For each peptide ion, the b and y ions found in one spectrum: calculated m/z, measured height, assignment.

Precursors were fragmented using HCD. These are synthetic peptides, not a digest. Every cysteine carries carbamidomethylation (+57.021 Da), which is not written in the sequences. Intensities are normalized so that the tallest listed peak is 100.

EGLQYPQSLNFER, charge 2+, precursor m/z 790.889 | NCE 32
<peaks>
1) 175.119	4% [y1]
2) 187.071	6% [b2]
3) 300.155	4% [b3]
4) 304.162	2% [y2]
5) 428.214	6% [b4]
6) 451.230	2% [y3]
7) 495.754	8% [y8^2]
8) 565.273	5% [y4]
9) 577.285	2% [y9^2]
10) 591.277	3% [b5]
11) 678.357	3% [y5]
12) 765.389	8% [y6]
13) 893.448	4% [y7]
14) 990.500	100% [y8]
15) 1153.564	24% [y9]
16) 1281.622	4% [y10]
</peaks>

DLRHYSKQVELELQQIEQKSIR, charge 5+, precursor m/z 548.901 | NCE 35
<peaks>
1) 175.119	56% [y1]
2) 229.118	16% [b2]
3) 252.169	5% [y4^2]
4) 261.643	21% [b4^2]
5) 288.203	21% [y2]
6) 316.198	12% [y5^2]
7) 343.174	9% [b5^2]
8) 343.514	9% [b8^3]
9) 375.235	93% [y3]
10) 376.537	12% [b9^3]
11) 377.216	5% [y9^3]
12) 380.719	21% [y6^2]
13) 385.219	35% [b3]
14) 386.690	9% [b6^2]
15) 414.910	9% [y10^3]
16) 419.551	33% [b10^3]
17) 437.261	53% [y7^2]
18) 450.738	28% [b7^2]
19) 457.246	35% [b11^3]
20) 500.260	28% [b12^3]
21) 501.291	65% [y8^2]
22) 503.330	56% [y4]
23) 514.767	88% [b8^2]
24) 522.278	44% [b4]
25) 537.954	9% [b13^3]
26) 538.633	5% [y13^3]
27) 564.301	40% [b9^2]
28) 565.320	74% [y9^2]
29) 580.641	5% [b14^3]
30) 621.862	100% [y10^2]
31) 628.823	95% [b10^2]
32) 631.389	63% [y5]
33) 685.365	74% [b11^2]
34) 686.383	60% [y11^2]
35) 742.925	23% [y12^2]
36) 749.886	67% [b12^2]
37) 760.431	77% [y6]
38) 772.374	14% [b6]
39) 806.428	14% [b13^2]
40) 807.446	9% [y13^2]
41) 870.457	5% [b14^2]
42) 873.515	37% [y7]
43) 900.469	7% [b7]
44) 1001.574	26% [y8]
45) 1028.527	2% [b8]
46) 1129.632	5% [y9]
</peaks>

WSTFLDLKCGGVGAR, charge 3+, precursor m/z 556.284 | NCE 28
<peaks>
1) 175.119	4% [y1]
2) 246.156	1% [y2]
3) 274.119	13% [b2]
4) 303.178	10% [y3]
5) 338.663	5% [y7^2]
6) 375.166	2% [b3]
7) 402.246	4% [y4]
8) 402.711	14% [y8^2]
9) 459.253	60% [y9^2]
10) 516.289	22% [y6]
11) 516.766	35% [y10^2]
12) 573.308	46% [y11^2]
13) 646.843	52% [y12^2]
14) 676.320	54% [y7]
15) 697.366	88% [y13^2]
16) 740.882	100% [y14^2]
17) 750.346	1% [b6]
18) 804.414	12% [y8]
19) 917.499	5% [y9]
20) 1032.526	7% [y10]
21) 1145.609	3% [y11]
</peaks>

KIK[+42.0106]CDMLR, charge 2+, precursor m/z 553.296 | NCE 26
<peaks>
1) 175.119	19% [y1]
2) 242.186	12% [b2]
3) 288.203	2% [y2]
4) 412.292	9% [b3]
5) 419.243	30% [y3]
6) 432.707	11% [y6^2]
7) 489.249	17% [y7^2]
8) 534.270	6% [y4]
9) 687.349	22% [b5]
10) 694.301	37% [y5]
11) 818.390	5% [b6]
12) 864.407	100% [y6]
13) 931.474	10% [b7]
14) 977.491	66% [y7]
</peaks>

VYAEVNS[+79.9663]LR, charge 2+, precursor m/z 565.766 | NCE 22
<peaks>
1) 175.119	6% [y1]
2) 263.139	48% [b2]
3) 288.203	4% [y2]
4) 334.176	15% [b3]
5) 434.700	7% [y7^2]
6) 455.201	3% [y3]
7) 463.219	10% [b4]
8) 516.232	16% [y8^2]
9) 562.287	5% [b5]
10) 569.244	14% [y4]
11) 668.313	19% [y5]
12) 676.330	1% [b6]
13) 797.355	21% [y6]
14) 868.392	100% [y7]
15) 956.412	1% [b8]
16) 1031.456	10% [y8]
</peaks>

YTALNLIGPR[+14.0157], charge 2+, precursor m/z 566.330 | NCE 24
<peaks>
1) 189.135	7% [y1]
2) 265.118	41% [b2]
3) 286.187	8% [y2]
4) 336.155	27% [b3]
5) 343.209	70% [y3]
6) 434.274	6% [y8^2]
7) 449.239	16% [b4]
8) 456.293	53% [y4]
9) 569.377	20% [y5]
10) 676.366	15% [b6]
11) 683.420	78% [y6]
12) 789.451	5% [b7]
13) 796.504	47% [y7]
14) 867.541	100% [y8]
15) 968.589	9% [y9]
</peaks>

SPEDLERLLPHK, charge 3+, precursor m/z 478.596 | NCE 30
<peaks>
1) 147.113	18% [y1]
2) 185.092	18% [b2]
3) 284.172	4% [y2]
4) 314.135	2% [b3]
5) 381.224	25% [y3]
6) 414.198	4% [b7^2]
7) 429.162	4% [b4]
8) 446.772	9% [y7^2]
9) 470.740	4% [b8^2]
10) 494.309	7% [y4]
11) 503.314	16% [y8^2]
12) 560.827	37% [y9^2]
13) 575.809	2% [b10^2]
14) 625.349	100% [y10^2]
15) 644.338	4% [b11^2]
16) 673.875	45% [y11^2]
17) 1053.557	5% [b9]
</peaks>

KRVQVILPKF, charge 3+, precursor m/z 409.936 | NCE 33
<peaks>
1) 166.086	61% [y1]
2) 192.640	8% [b3^2]
3) 196.121	3% [y3^2]
4) 256.669	5% [b4^2]
5) 285.203	5% [b2]
6) 294.181	38% [y2]
7) 306.203	18% [b5^2]
8) 362.745	24% [b6^2]
9) 384.272	5% [b3]
10) 391.234	100% [y3]
11) 419.287	5% [b7^2]
12) 504.318	28% [y4]
13) 512.330	30% [b4]
14) 550.353	3% [y9^2]
15) 611.399	39% [b5]
16) 617.402	5% [y5]
17) 716.471	1% [y6]
18) 724.483	47% [b6]
19) 837.567	31% [b7]
</peaks>

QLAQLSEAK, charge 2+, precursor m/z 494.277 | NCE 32
<peaks>
1) 147.113	36% [y1]
2) 218.150	64% [y2]
3) 242.150	19% [b2]
4) 313.187	30% [b3]
5) 338.187	3% [y6^2]
6) 347.193	12% [y3]
7) 373.706	3% [y7^2]
8) 434.225	68% [y4]
9) 547.309	80% [y5]
10) 675.367	29% [y6]
11) 746.404	100% [y7]
12) 841.441	4% [b8]
13) 859.488	13% [y8]
</peaks>

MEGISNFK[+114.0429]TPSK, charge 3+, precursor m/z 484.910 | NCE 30
<peaks>
1) 147.113	27% [y1]
2) 234.145	23% [y2]
3) 261.090	32% [b2]
4) 318.112	17% [b3]
5) 331.198	98% [y3]
6) 337.695	5% [y5^2]
7) 411.229	12% [y6^2]
8) 431.196	6% [b4]
9) 432.245	100% [y4]
10) 468.251	4% [y7^2]
11) 511.767	14% [y8^2]
12) 568.309	8% [y9^2]
13) 596.820	5% [y10^2]
14) 632.271	6% [b6]
15) 661.341	8% [y11^2]
16) 674.383	61% [y5]
17) 779.339	5% [b7]
18) 821.452	41% [y6]
19) 935.495	16% [y7]
20) 1022.527	43% [y8]
</peaks>